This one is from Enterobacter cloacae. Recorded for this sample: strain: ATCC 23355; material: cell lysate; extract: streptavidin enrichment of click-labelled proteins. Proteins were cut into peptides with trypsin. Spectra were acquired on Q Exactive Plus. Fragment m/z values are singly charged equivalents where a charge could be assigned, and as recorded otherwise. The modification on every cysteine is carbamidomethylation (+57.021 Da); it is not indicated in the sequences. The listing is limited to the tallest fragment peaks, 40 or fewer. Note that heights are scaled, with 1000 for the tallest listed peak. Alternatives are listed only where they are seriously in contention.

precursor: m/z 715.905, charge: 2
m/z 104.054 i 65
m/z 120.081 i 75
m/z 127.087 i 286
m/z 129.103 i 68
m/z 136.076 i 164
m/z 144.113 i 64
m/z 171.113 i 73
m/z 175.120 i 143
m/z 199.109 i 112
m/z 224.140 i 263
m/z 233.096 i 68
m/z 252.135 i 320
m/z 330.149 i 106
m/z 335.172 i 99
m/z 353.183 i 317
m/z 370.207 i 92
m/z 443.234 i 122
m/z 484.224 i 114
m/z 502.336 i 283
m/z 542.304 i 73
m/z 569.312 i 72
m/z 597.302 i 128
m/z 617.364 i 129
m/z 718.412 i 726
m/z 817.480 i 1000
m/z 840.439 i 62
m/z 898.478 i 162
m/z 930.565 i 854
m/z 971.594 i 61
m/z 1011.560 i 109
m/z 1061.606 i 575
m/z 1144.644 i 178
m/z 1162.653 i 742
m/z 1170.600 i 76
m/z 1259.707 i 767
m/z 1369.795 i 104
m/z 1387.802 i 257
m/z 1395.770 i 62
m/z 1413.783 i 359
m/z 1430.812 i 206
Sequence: K(carb)PTMLVTDLTLR (very likely, 85%) or something unlisted (long shot, 15%)
Molecular formula: C62H111N17O19S | Theoretical neutral mass: 1429.7963 Da | Observed mass: 1429.795 Da
Peak labels: 104.05 is Imm-M | 144.11 is a(1) | 171.11 is PT-CO internal | 175.12 is y(1) | 199.11 is PT internal | 233.10 is TM internal | 252.14 is b(2)-NH3 | 330.15 is PTM internal | 353.18 is b(3)-NH3 | 370.21 is b(3) | 443.23 is PTML internal | 484.22 is b(4)-NH3 | 502.34 is y(4) | 542.30 is PTMLV internal | 597.30 is b(5)-NH3 | 617.36 is y(5) | 718.41 is y(6) | 817.48 is y(7) | 930.57 is y(8) | 1061.61 is y(9) | 1144.64 is y(10)-H2O | 1162.65 is y(10) | 1259.71 is y(11) | 1430.81 is precursor